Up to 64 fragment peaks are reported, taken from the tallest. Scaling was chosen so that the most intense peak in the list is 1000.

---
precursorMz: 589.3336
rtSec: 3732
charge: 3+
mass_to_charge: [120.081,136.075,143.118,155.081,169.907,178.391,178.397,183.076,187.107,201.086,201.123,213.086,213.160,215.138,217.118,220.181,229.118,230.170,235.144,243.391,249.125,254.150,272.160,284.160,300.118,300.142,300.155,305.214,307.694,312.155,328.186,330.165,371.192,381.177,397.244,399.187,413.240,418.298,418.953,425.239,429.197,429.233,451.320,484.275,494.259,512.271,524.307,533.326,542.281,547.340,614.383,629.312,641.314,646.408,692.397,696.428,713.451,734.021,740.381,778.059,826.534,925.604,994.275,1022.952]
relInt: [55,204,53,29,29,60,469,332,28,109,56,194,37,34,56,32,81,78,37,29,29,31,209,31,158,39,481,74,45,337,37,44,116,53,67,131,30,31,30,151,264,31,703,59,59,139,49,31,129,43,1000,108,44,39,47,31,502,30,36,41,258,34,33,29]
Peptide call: [Acetyl]-SAVEISPDVLVYK[TMTpro], probability 0.99
Modified residues: acetylation on the N-terminus and a TMTpro tag on K13
Chemical formula: C75[13C]7H133N15[15N]2O25
Error: -2.5 ppm
Neutral mass: 1764.979 Da
Annotated peaks: 136.075 imm(Y), 183.076 b2-H2O, 201.086 b2, 201.123 internal-IS, 213.086 internal-PD, 213.160 internal-VL, 229.118 internal-VE, 272.160 a3, 300.118 internal-SPD, 300.155 b3, 305.214 tag ion, 307.694 y2 2+, 312.155 internal-PDV, 328.186 internal-DVL, 330.165 internal-EIS, 399.187 internal-SPDV, 413.240 internal-AVEI, 425.239 internal-PDVL, 429.197 b4, 429.233 internal-VEIS, 451.320 y1, 524.307 internal-PDVLV, 542.281 b5, 614.383 y2, 629.312 b6, 696.428 y3-NH3, 713.451 y3, 826.534 y4, 925.604 y5

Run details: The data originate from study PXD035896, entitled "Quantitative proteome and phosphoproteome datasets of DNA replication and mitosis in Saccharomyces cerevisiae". Sample origin: Saccharomyces cerevisiae. The proteins had been digested by trypsin. Fragmentation = HCD.